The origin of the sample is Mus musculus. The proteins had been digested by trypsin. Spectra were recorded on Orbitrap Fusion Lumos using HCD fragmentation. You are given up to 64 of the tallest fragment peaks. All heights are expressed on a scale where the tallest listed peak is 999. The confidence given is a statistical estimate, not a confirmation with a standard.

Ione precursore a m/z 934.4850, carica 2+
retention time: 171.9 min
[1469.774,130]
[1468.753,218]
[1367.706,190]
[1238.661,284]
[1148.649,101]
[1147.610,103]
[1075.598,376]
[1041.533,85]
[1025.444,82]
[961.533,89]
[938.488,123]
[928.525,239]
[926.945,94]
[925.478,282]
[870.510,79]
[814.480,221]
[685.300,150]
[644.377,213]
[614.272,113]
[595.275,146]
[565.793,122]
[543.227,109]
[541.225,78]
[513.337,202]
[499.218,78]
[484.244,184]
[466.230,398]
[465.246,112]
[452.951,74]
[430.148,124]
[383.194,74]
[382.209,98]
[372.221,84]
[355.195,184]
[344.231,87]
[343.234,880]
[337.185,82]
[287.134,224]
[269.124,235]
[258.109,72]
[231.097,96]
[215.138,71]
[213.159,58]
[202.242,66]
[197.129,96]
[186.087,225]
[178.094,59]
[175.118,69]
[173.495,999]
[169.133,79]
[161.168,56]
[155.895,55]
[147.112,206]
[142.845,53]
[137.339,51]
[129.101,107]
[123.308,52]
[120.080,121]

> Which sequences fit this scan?
QGTLTEYFNGLMGLPVK [99%]

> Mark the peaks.
Imm-F = 120.080; y(1)-H2O = 129.101; y(1) = 147.112; internal PV-CO = 169.133; b(2) = 186.087; internal PV = 197.129; internal TL = 215.138; internal TE = 231.097; b(3)-H2O = 269.124; b(3) = 287.134; y(3) = 343.234; b(4)-H2O = 382.209; b(4)-NH3 = 383.194; b(5)-NH3 = 484.244; y(5) = 513.337; internal TEYF = 541.225; y(6) = 644.377; y(8) = 814.480; prec-H2O 2+ = 925.478; y(9) = 928.525; y(10) = 1075.598; y(11) = 1238.661; y(12) = 1367.706; y(13) = 1468.753

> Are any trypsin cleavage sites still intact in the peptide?
Missed sites: 0.

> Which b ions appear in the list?
b2 and b3.

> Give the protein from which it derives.
Neutrophil cytosol factor 1 (Ncf1, Q09014), residues 91 to 107.

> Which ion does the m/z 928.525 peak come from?
m/z 928.525 is assigned as y(9), that is, the last 9 residues (NGLMGLPVK), charge 1+.